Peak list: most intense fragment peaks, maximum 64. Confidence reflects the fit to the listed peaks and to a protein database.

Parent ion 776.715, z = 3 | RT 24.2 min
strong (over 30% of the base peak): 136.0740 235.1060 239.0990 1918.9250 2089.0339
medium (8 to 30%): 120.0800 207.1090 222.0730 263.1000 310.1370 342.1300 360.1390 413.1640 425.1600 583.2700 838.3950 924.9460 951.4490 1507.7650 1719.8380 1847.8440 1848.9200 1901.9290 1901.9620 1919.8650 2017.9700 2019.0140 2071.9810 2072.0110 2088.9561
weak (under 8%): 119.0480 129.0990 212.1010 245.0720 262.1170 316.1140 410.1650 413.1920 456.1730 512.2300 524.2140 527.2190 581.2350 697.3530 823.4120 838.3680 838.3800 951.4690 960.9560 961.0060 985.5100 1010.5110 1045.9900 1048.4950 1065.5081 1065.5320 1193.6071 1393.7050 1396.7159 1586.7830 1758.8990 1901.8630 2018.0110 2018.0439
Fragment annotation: y2 at 239.0990; y3 at 310.1370; y10 at 1048.4950; y18 at 1918.9250; b2 at 263.1000; b3 at 410.1650; b4 at 524.2140; b5 at 581.2350; b7 at 838.3680; b8 at 951.4490; b9 at 1065.5081; b10 at 1193.6071; b12 at 1393.7050; b12(2+) at 697.3530; b13 at 1507.7650; b15 at 1719.8380; b16 at 1848.9200; b16(2+) at 924.9460; b17 at 1919.8650; b18 at 2019.0140; y18-NH3(2+) at 951.4690; b14-H2O at 1586.7830; b17-H2O at 1901.9290; b19-H2O at 2072.0110; a2 at 235.1060; int NP at 212.1010; int DE at 245.0720; int FN at 262.1170; int DEA at 316.1140; int PDE at 342.1300; int PDEA at 413.1640; int NPDE at 456.1730; int PDEAV at 512.2300; int PDEAVA at 583.2700; imm. F at 120.0800; imm. Y at 136.0740
Ranking:
* DFFNGKELNKSINPDEAVAYG | 0.99
Modified residues: none
Formula: C104H154N26O35
Theoretical neutral mass: 2327.1070 Da
Matched intensity: 66%
Bond coverage: 16 of 20
Measured neutral mass: 2327.123 Da
Residues whose order the peaks leave open: D1-F2, K6-E7, P14-D15, Y20-G21

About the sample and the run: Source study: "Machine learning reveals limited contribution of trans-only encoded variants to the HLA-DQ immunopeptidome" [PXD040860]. Derived from Homo sapiens. Was there a digestion step? No, the peptides were measured without protease treatment. Run on TripleTOF 5600.